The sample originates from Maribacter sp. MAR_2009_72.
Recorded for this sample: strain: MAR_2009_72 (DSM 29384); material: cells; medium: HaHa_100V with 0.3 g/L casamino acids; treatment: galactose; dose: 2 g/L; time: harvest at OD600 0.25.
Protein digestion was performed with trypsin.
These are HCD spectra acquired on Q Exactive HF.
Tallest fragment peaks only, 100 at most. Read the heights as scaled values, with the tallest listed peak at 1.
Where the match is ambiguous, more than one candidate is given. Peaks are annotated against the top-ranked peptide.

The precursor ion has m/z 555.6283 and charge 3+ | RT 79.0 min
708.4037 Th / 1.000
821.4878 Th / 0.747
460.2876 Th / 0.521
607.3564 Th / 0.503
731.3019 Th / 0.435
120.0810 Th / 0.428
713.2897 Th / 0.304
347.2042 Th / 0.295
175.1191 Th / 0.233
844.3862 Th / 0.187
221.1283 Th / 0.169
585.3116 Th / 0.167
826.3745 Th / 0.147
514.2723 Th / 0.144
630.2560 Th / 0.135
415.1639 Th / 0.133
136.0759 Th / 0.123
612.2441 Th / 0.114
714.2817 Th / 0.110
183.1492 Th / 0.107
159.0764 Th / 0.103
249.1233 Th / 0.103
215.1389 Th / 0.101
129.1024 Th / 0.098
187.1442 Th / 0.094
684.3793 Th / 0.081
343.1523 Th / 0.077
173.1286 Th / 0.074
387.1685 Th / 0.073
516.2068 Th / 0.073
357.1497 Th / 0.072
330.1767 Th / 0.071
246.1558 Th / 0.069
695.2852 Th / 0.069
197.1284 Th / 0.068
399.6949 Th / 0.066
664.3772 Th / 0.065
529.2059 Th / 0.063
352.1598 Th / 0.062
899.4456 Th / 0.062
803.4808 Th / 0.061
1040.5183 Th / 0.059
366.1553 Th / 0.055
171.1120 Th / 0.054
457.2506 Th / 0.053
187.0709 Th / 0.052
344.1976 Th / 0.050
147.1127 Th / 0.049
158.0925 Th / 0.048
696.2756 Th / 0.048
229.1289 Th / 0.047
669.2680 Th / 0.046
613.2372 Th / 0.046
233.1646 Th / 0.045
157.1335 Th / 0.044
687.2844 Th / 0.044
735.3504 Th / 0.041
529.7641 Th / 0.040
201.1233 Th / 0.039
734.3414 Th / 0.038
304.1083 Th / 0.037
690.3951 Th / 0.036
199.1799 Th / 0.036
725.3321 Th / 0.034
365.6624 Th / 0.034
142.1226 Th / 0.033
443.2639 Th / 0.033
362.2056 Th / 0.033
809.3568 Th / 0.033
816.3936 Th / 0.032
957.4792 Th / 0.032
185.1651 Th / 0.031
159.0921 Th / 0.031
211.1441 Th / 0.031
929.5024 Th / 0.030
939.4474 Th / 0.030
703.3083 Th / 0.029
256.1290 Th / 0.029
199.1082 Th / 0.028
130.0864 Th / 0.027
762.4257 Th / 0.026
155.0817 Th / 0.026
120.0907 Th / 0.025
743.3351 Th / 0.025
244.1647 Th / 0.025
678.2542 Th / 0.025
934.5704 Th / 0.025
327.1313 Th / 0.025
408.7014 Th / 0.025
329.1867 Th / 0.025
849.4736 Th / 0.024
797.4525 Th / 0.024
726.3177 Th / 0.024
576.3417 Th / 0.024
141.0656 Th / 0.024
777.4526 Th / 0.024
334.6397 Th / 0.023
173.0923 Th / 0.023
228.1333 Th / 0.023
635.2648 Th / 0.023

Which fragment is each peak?
120.0810 is Imm-F, 155.0817 is PG internal, 158.0925 is y1-NH3, 171.1120 is a2, 173.0923 is TA internal, 175.1191 is y1, 187.1442 is TI-CO internal, 197.1284 is TI-H2O internal, 199.1082 is b2, 215.1389 is TI internal, 221.1283 is TF-CO internal, 228.1333 is a3, 229.1289 is y2-NH3, 246.1558 is y2, 249.1233 is TF internal, 256.1290 is b3, 330.1767 is y3-NH3, 344.1976 is ITF-H2O internal, 347.2042 is y3, 362.2056 is ITF internal, 387.1685 is b4, 415.1639 is PGME internal, 443.2639 is y4-NH3, 460.2876 is y4, 516.2068 is b5, 529.2059 is PGMEN internal, 607.3564 is y5, 612.2441 is b6-H2O, 630.2560 is b6, 690.3951 is y6-H2O, 703.3083 is a7, 708.4037 is y6, 713.2897 is b7-H2O, 714.2817 is b7-NH3, 731.3019 is b7, 803.4808 is y7-H2O, 816.3936 is a8, 821.4878 is y7, 826.3745 is b8-H2O, 844.3862 is b8, 934.5704 is y8, 957.4792 is b9

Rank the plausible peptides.
TPGMENTIITFLTAR [0.98]